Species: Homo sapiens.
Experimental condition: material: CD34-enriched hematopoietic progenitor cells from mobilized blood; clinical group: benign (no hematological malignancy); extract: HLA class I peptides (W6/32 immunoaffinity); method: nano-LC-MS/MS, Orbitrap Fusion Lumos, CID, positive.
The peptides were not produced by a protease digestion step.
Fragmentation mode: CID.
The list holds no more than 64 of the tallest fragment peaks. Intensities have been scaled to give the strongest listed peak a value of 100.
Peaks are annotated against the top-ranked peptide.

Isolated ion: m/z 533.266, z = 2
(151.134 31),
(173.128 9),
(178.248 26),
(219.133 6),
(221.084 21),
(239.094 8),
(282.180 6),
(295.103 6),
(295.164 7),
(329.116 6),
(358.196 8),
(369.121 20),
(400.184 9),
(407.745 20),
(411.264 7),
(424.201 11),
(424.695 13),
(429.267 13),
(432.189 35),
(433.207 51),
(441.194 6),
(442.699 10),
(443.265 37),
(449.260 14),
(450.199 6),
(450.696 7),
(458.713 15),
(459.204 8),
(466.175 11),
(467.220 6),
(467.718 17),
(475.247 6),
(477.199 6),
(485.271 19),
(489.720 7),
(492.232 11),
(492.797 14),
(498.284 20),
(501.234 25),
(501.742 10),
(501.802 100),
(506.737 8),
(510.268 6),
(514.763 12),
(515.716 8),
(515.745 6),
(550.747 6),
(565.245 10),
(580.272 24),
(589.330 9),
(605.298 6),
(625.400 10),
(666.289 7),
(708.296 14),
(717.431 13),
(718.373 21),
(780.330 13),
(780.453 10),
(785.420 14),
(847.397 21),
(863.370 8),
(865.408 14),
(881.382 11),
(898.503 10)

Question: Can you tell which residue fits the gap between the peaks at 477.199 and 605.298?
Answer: The two peaks differ by 128.099; this matches lysine (K), residue mass 128.095.

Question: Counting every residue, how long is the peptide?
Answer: The peptide has 9 residues.

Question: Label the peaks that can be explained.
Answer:
173.128 a2
219.133 y2
424.201 b7(2+)
424.695 y7-NH3(2+)
433.207 y7(2+)
458.713 b8-H2O(2+)
459.204 b8-NH3(2+)
467.718 b8(2+)
477.199 b4
589.330 y5
605.298 b5
718.373 y6
847.397 b7
865.408 y7

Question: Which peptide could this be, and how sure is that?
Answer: SLM[Oxidation]EKNQSL (prob. 0.99)
Likely interfering peptide: APLKSKM[Oxidation]IY, 2+, precursor 533.80. Ions: b3 282.180, y2 295.164, b6 625.400, y6 785.420, y7 898.503